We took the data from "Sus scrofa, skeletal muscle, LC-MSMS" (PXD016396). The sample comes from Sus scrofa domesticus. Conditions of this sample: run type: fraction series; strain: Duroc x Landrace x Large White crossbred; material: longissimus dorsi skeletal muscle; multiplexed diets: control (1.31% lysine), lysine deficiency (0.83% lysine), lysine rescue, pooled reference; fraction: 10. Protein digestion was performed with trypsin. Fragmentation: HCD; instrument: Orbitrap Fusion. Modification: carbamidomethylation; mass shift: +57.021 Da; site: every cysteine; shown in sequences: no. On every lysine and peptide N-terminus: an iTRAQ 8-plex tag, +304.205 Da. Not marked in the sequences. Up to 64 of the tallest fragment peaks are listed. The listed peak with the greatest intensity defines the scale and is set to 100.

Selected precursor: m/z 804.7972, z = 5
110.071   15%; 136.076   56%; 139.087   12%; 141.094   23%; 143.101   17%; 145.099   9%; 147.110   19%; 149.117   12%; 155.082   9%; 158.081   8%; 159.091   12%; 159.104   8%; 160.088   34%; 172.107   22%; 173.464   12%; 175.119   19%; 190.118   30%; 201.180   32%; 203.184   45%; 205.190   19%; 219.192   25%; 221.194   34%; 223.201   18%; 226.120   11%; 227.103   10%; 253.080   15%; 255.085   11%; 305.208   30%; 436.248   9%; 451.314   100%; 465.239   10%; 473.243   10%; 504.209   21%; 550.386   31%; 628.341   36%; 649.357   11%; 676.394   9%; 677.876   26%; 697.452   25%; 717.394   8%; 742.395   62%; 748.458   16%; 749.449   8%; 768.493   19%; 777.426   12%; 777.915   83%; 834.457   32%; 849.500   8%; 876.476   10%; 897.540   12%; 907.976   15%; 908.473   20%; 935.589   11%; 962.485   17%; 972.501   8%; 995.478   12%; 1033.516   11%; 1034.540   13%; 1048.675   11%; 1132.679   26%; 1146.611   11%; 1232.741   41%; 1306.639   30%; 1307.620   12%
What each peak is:
ion	m/z
y1	451.314
y2	550.386
y3	697.452
y4	768.493
y5	897.540
b1	436.248
b5 2+	628.341
b6 2+	677.876
b7 2+	742.395
b8 2+	777.915
b9 2+	834.457
b10 2+	907.976
imm. Y	136.076
b10 2+ isotope	908.473
Peptide: MKEEEVEALM[Oxidation]AGQEDSNGCINYEAFVK (0.90)
PTMs: oxidation on M10; Calculated monoisotopic mass: 4018.9730 Da; Precursor mass error: -5.8 ppm